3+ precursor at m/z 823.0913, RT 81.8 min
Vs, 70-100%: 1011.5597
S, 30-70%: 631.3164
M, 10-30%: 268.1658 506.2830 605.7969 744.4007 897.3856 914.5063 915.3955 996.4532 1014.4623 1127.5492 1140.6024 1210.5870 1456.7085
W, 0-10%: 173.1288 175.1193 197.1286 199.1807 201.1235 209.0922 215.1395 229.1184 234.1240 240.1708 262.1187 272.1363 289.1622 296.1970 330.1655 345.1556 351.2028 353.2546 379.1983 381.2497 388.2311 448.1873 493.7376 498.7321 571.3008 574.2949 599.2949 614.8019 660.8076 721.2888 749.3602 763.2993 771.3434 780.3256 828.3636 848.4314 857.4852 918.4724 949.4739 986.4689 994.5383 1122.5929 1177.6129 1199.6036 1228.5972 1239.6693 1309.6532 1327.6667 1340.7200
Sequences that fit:
#1 NFTVHGDGSVITVEPGLIGGEVNR [0.99]
Modified residues: none
Chemical formula: C107H171N31O36
Theoretical neutral mass: 2466.2503 Da
Error: +0.7 ppm
Intensity explained: 88%
Bond coverage: 18 of 23
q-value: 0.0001
Neutral mass: 2466.252 Da
Annotated peaks: y(10) at 1011.5597, y(6) at 631.3164, y(7) at 744.4007, b(10) at 1014.4623, y(11) at 1140.6024, y(10)++ at 506.2830, b(10)-H2O at 996.4532, b(12)-H2O at 1210.5870, b(11) at 1127.5492, int(PGL) at 268.1658, b(12)-H2O++ at 605.7969, b(9) at 915.3955, y(9) at 914.5063, b(14) at 1456.7085, b(9)-H2O at 897.3856, int(TV-CO) at 173.1288, y(5) at 574.2949, int(TV) at 201.1235, int(IT-H2O) at 197.1286, y(8) at 857.4852, b(12)++ at 614.8019, a(2) at 234.1240, y(1) at 175.1193, b(12) at 1228.5972, b(5) at 599.2949, y(10)-NH3 at 994.5383, y(13) at 1340.7200, y(3) at 388.2311, b(2) at 262.1187, y(12) at 1239.6693, b(7) at 771.3434, b(13) at 1327.6667, y(11)-H2O at 1122.5929, b(13)-H2O at 1309.6532, int(VE) at 229.1184, int(PGLI) at 381.2497, y(2)-NH3 at 272.1363, y(2) at 289.1622, b(8) at 828.3636, a(10) at 986.4689, int(IT) at 215.1395, int(TVE) at 330.1655, a(5) at 571.3008, b(3)-H2O at 345.1556, b(10)-H2O++ at 498.7321

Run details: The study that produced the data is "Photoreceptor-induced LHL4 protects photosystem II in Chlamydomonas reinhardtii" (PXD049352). The origin of the sample is Chlamydomonas reinhardtii. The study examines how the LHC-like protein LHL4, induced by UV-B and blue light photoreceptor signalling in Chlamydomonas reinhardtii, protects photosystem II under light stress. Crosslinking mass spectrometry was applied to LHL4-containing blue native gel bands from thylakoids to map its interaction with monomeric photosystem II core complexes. Digestion of the proteins employed trypsin. Instrument: Orbitrap Exploris 480.